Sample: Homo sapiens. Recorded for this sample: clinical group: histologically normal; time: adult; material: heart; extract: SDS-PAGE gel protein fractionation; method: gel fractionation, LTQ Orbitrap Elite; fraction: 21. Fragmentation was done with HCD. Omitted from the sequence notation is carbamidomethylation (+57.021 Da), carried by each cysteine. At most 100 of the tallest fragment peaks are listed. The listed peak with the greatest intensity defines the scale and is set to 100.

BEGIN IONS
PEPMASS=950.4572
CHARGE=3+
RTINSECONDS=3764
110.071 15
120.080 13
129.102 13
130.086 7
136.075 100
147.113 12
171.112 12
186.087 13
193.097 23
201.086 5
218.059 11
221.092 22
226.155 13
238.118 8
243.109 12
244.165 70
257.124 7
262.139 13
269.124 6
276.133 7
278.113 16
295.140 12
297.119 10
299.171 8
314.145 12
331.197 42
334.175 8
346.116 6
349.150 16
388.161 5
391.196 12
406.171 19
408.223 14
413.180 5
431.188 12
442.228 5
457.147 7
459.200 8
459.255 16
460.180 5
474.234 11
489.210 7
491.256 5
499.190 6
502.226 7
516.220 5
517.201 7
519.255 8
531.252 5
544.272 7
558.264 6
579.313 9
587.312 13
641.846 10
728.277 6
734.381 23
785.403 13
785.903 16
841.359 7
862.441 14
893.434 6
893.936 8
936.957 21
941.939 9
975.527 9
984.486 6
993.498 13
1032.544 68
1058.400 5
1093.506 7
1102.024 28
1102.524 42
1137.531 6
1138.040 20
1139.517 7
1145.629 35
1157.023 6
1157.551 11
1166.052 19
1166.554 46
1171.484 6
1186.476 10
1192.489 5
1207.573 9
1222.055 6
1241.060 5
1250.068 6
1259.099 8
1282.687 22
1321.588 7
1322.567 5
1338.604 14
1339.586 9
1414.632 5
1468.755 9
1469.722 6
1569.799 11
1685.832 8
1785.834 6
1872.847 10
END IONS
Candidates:
1) IGYGQGAGCLSTDTGEHLGLQFQQSPK (99%)
PTMs: only the fixed ones | Molecular formula: C122H189N35O42S | Monoisotopic mass: 2848.3450 Da | Precursor error: +1.7 ppm | Matched intensity: 73% | Bond coverage: 21 of 26
Fragment matches:
- 110.071: Imm-H
- 120.080: Imm-F
- 129.102: y1-H2O
- 130.086: y1-NH3
- 136.075: Imm-Y
- 147.113: y1
- 171.112: b2
- 186.087: internal-GQ
- 193.097: internal-GY-CO
- 218.059: internal-GC
- 221.092: internal-GY
- 226.155: y2-H2O
- 243.109: internal-GQG
- 244.165: y2
- 257.124: internal-QQ
- 276.133: internal-QF
- 278.113: internal-GYG
- 299.171: internal-GLQ
- 314.145: internal-GQGA
- 331.197: y3
- 334.175: b3
- 346.116: internal-GAGC
- 349.150: internal-YGQ
- 391.196: b4
- 406.171: internal-GYGQ
- 442.228: y4-NH3
- 459.255: y4
- 491.256: a5
- 502.226: b5-NH3
- 519.255: b5
- 558.264: b6-H2O
- 587.312: y5
- 641.846: y11++
- 734.381: y6
- 785.403: y14++
- 785.903: y14++ isotope
- 862.441: y7
- 893.434: y16++
- 893.936: y16++ isotope
- 936.957: y17++
- 975.527: y8
- 984.486: y18-H2O++
- 993.498: y18++
- 1032.544: y9
- 1093.506: y20-NH3++
- 1102.024: y20++
- 1102.524: y20++ isotope
- 1145.629: y10
- 1166.052: y22++
- 1166.554: y22++ isotope
- 1250.068: y24-NH3++
- 1282.687: y11
- 1468.755: y13
- 1569.799: y14